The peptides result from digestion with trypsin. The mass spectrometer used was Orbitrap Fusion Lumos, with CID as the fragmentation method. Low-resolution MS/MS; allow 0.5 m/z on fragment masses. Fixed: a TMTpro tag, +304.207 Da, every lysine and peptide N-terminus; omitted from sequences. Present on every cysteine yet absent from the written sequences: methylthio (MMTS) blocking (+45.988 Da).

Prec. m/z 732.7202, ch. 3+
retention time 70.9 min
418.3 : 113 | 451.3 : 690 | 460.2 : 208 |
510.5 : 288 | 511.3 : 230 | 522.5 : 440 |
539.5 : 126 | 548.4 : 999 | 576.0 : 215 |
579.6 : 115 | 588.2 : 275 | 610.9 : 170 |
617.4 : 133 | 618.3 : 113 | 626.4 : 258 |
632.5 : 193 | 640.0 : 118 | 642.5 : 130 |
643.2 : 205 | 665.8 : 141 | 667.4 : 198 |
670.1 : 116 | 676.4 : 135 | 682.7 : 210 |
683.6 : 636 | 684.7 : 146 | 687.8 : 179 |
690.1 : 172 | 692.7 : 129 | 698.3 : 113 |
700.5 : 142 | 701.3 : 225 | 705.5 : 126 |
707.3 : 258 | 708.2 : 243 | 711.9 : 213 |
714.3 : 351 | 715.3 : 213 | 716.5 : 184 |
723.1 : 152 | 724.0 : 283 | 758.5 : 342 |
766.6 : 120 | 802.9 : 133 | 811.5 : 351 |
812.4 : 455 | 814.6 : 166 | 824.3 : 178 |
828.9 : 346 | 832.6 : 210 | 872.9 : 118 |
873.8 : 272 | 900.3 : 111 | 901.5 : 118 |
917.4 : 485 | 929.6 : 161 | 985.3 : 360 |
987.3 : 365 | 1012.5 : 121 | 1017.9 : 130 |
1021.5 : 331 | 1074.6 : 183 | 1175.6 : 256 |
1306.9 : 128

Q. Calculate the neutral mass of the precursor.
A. It comes to 2195.139 Da, via (m/z − 1.00728) × 3.

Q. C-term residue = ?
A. Lysine, K.

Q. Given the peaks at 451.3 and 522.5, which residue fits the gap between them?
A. Delta = 71.2; match: alanine (A) (residue mass 71.0).

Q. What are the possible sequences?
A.
1. HCQLLETPESWAK (prob. 0.98)

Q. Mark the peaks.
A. 451.3 y_1, 522.5 y_2, 588.2 b_7(2+), 626.4 y_8(2+), 701.3 b_9(2+) or b_3-H2O, 828.9 b_11-H2O(2+), 832.6 b_4, 873.8 b_12(2+), 1021.5 y_6, 1074.6 b_6, 1175.6 b_7

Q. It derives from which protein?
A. Nuclear pore complex protein Nup98-Nup96 (NUP98, P52948), residues 1589 to 1601.

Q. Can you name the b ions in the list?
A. b4, b6, b7 and b12.